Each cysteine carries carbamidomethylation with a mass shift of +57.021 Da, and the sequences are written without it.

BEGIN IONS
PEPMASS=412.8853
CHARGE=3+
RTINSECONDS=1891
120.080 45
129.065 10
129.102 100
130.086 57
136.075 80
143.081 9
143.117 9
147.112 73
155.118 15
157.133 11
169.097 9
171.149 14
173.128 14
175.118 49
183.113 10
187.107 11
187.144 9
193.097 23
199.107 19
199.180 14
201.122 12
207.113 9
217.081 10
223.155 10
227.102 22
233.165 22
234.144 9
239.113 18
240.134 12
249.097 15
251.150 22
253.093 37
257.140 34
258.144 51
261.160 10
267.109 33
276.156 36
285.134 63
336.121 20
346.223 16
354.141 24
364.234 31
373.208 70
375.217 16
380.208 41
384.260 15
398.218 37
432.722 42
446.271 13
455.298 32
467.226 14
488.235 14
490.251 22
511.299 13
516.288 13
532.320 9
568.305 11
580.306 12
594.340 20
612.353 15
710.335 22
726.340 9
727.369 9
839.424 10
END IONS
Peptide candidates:
1. HFILTHDPEK | confident
Modified residues: none | Elemental formula: C57H85N15O16 | Mass error: +3.4 ppm | Cleavages seen: 8 of 9 | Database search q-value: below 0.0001 | Protein: D-amino-acid oxidase (DAO, A0A6J2BN70) | Measured neutral mass: 1235.634 Da
Peak annotations: 120.080 [F immonium], 129.102 [y1-H2O], 130.086 [y1-NH3], 147.112 [y1], 187.107 [y3++], 199.107 [internal PE-CO], 227.102 [internal PE], 233.165 [internal FI-CO], 239.113 [internal TH], 253.093 [internal HD], 257.140 [a2], 258.144 [y2-H2O], 261.160 [internal FI], 276.156 [y2], 285.134 [b2], 354.141 [internal THD], 373.208 [y3], 380.208 [b3-H2O], 398.218 [b3], 432.722 [b7++], 467.226 [internal LTHD], 488.235 [y4], 511.299 [b4], 594.340 [b5-H2O], 612.353 [b5], 726.340 [y6], 839.424 [y7]
Probable co-eluting peptide: KALAAAGYDVEK [z=3] - 384.260 [b4], 455.298 [b5], 490.251 [y4], 710.335 [y6]

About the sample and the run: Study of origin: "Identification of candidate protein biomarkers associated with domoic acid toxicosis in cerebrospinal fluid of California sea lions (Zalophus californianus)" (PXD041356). Sample from Zalophus californianus. Proteomics of cerebrospinal fluid from stranded California sea lions to find candidate biomarkers of domoic acid toxicosis. Animals were grouped as acute toxicosis (n=8), chronic toxicosis (n=19) or no toxicosis (n=13), with 40 post-mortem CSF samples analysed label-free. Post-mortem CSF (100 µg protein) lysed in SDS/TEAB, reduced with DTT, alkylated with chloroacetamide, S-Trap trypsin digestion, C18 cleanup; nano-LC C18 65 min gradient on Orbitrap Fusion Lumos, positive mode, DDA with HCD. The sample: material: cerebrospinal fluid; setting: stranded animals in rehabilitation, collected post-mortem. The digesting enzyme was trypsin. The instrument used was Orbitrap Fusion Lumos.